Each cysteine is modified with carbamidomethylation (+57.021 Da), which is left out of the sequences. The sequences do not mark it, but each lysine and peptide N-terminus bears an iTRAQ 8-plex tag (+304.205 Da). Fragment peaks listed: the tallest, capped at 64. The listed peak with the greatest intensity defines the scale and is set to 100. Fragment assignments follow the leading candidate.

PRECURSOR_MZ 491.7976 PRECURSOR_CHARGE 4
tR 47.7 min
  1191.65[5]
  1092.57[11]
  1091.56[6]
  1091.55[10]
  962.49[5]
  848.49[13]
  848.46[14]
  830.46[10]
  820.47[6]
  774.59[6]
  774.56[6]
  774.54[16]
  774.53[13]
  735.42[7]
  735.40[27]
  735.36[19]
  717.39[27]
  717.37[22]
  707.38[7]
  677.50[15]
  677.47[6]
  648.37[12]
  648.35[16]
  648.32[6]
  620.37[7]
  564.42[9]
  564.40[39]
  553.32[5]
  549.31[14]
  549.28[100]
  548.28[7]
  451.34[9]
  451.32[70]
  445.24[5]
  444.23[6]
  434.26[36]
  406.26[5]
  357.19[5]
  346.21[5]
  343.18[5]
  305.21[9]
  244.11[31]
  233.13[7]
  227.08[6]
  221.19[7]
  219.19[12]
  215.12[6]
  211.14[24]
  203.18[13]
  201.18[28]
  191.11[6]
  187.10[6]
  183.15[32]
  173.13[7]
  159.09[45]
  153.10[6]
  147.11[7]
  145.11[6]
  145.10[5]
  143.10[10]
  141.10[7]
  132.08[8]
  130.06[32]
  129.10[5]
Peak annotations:
m/z 451.32: y1 +K
m/z 564.40: y2 +L
m/z 774.54: y4 +PL
m/z 434.26: b1 +E
m/z 549.28: b2 +D
m/z 648.35: b3 +V
m/z 735.40: b4 +S
m/z 848.46: b5 +I
m/z 1091.56: b7 +WG
m/z 717.37: b4-H2O
m/z 830.46: b5-H2O
m/z 406.26: a1
m/z 620.37: a3
m/z 707.38: a4
m/z 820.47: a5
m/z 183.15: PL-CO internal
m/z 211.14: PL internal
m/z 244.11: WG internal
m/z 357.19: IWG internal
m/z 444.23: SIWG internal
m/z 159.09: Imm-W
First choice: EDVSIWGVPLLK [0.99]
PTMs: only the fixed ones
Molecular formula: C78[13C]14H150N20[15N]2O24
Monoisotopic mass: 1963.1604 Da

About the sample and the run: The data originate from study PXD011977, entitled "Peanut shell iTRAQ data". Sample: Arachis hypogaea. Experimental condition: run type: fraction series; material: shell; extract: high-pH reversed-phase peptide fraction; itraq channels: mixed treatment conditions. Proteolysis was carried out with trypsin. Note that the instrument was TripleTOF 5600.